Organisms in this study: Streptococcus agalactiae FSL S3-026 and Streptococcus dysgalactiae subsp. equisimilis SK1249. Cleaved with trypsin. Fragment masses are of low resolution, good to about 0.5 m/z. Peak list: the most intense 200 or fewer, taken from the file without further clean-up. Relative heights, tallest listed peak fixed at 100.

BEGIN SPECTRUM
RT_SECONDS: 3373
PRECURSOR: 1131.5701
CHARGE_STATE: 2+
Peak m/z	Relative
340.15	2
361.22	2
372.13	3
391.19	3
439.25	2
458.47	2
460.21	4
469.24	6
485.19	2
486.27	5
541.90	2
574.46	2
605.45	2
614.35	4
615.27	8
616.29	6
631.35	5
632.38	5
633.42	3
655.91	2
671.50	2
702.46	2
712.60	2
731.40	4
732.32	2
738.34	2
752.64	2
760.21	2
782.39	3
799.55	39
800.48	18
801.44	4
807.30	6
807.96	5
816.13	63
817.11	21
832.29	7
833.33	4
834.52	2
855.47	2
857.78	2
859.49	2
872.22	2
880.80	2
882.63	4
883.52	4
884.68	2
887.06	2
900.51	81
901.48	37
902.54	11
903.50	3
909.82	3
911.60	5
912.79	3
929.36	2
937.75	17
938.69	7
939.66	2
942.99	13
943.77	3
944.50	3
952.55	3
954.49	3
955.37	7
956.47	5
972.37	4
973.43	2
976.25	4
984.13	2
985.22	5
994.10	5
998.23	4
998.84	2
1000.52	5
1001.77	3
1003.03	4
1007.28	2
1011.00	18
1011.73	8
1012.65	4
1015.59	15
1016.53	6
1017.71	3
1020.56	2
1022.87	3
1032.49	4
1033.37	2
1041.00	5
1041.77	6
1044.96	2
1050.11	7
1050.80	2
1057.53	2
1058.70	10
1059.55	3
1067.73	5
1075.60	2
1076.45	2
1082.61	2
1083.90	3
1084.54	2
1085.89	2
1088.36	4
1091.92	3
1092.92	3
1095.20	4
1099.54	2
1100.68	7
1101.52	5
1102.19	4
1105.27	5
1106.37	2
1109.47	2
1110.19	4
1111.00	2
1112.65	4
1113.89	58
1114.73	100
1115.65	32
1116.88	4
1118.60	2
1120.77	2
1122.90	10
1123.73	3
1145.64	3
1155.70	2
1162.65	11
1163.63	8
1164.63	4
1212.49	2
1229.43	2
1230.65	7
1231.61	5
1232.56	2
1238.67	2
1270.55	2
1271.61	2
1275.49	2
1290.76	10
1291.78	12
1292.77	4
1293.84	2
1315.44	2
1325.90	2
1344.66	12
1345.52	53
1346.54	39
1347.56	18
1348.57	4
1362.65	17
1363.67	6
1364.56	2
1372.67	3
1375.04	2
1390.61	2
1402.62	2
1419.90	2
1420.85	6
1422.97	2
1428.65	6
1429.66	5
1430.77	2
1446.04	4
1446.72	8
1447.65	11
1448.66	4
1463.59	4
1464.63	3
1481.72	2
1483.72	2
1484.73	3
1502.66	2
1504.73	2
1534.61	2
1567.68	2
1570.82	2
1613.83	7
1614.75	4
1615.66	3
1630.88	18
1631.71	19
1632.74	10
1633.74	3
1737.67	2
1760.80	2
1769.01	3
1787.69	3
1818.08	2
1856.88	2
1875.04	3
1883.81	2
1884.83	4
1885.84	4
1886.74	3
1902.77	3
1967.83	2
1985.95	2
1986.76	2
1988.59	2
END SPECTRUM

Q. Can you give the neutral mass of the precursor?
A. Neutral mass = 2 × (m/z − 1.00728) = 2261.126 Da.

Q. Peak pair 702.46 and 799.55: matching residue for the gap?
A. Delta = 97.09; match: proline (P) (residue mass 97.05).

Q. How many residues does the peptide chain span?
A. A total of 21 residues.

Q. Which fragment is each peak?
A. 485.19 b(5)-H2O; 486.27 b(5)-NH3; 615.27 b(6)-NH3; 631.35 y(6); 632.38 b(6); 702.46 y(7); 799.55 y(8); 800.48 y(8) isotope; 816.13 y(15)++; 882.63 y(9)-H2O; 883.52 y(9)-NH3; 884.68 y(9)-NH3 isotope; 900.51 y(9); 901.48 y(9) isotope; 937.75 y(18)++; 944.50 a(9); 954.49 b(9)-H2O; 955.37 b(9)-NH3; 956.47 b(9)-NH3 isotope; 1011.00 y(19)++; 1015.59 y(10); 1016.53 y(10) isotope; 1058.70 b(20)++ or y(20)-H2O++; 1082.61 b(10)-H2O; 1100.68 b(10); 1101.52 b(10) isotope; 1122.90 p-H2O++; 1145.64 y(11)-NH3; 1162.65 y(11); 1163.63 y(11) isotope; 1230.65 b(11)-NH3; 1231.61 b(11)-NH3 isotope; 1290.76 y(12); 1344.66 b(12)-H2O; 1362.65 b(12); 1363.67 b(12) isotope; 1446.72 b(13)-NH3; 1630.88 y(15); 1884.83 b(18)-NH3; 1885.84 b(18)-NH3 isotope

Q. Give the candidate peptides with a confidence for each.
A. QLFGGEPNEKFDTPAGNVTLK
Reliability: very high

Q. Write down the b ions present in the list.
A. b6, b10 and b12.

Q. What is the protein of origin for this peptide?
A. DUF3862 domain-containing protein (QP229_09545, A0A2Z5WAW8, Streptococcus agalactiae), residues 78 to 98; the same sequence is also encoded elsewhere (other genes: 2).

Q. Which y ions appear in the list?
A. y6, y7, y8, y9, y10, y11, y12, y15, y18 and y19.

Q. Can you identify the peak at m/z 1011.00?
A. Assignment for m/z 1011.00: y(19)++, i.e. the last 19 residues (FGGEPNEKFDTPAGNVTLK), charge 2+.